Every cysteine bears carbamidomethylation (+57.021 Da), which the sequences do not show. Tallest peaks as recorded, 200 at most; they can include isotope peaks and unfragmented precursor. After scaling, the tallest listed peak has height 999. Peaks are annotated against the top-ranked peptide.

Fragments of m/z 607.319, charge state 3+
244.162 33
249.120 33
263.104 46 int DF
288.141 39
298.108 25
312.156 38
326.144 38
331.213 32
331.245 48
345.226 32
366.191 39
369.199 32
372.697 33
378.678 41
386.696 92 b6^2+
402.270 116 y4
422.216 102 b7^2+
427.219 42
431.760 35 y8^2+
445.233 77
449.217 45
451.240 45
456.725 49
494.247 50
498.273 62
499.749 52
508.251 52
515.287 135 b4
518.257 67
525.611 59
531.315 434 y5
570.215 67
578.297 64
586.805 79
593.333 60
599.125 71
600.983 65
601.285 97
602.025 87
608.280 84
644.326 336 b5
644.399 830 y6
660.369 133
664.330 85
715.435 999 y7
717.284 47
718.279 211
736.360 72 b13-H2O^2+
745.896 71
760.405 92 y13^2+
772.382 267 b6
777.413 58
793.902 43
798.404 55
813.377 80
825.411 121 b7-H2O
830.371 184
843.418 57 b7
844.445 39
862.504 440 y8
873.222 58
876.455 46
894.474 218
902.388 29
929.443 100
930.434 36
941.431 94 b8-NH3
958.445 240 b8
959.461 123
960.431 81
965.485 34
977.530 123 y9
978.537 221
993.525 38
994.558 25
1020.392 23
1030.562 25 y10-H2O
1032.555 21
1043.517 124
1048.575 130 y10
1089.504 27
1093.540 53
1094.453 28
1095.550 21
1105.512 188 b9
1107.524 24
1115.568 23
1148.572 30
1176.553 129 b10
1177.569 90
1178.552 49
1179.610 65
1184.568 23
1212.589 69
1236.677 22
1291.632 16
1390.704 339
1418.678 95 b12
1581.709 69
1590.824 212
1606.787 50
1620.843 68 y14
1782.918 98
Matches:
#1 AQTK(+86.04)EQADFAIEALAK (very low)
#2 AQTK(+86.04)EQADFALEALAK (very low)
I/L variants: identical fragment masses.
Measured neutral mass: 1818.935 Da

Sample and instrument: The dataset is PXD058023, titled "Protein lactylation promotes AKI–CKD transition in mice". In terms of species, the sample is from Mus musculus. The proteins were cleaved with trypsin. Source instrument: timsTOF Pro. Processing: isotope clusters collapsed and converted to charge 1; other peaks left as measured.